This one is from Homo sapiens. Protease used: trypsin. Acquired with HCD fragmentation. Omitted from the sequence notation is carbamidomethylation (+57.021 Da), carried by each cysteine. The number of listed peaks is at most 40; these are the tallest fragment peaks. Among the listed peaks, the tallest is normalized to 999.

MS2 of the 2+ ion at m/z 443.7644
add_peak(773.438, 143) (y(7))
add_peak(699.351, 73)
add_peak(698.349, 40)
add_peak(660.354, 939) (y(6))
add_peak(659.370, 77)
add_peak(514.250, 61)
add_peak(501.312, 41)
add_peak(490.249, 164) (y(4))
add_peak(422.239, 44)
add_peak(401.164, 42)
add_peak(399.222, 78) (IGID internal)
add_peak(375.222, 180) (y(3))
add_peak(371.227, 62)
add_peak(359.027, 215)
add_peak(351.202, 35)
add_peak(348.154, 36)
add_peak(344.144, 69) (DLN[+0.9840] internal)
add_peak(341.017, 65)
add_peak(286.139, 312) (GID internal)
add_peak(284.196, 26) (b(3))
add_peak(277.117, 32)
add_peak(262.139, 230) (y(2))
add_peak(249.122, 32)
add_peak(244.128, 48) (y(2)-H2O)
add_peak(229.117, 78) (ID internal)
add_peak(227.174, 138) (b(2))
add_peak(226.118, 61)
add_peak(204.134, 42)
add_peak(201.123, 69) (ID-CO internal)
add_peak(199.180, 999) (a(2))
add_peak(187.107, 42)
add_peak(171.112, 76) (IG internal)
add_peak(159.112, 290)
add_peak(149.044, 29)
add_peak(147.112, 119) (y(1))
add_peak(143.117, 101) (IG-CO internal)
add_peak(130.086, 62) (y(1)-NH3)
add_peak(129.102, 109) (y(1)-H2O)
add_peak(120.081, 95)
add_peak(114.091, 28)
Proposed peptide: IIGIDLN[+0.9840]K 99%
Mods: deamidation on N7; Precursor mass error: -3.3 ppm; Share of listed intensity explained: 73%; Bond coverage: 7 of 7; Source protein: All-trans-retinol dehydrogenase [NAD(+)] ADH7 (ADH7, P40394); Location: 231-238; Precursor neutral mass: 885.514 Da; Residues whose order the peaks leave open: none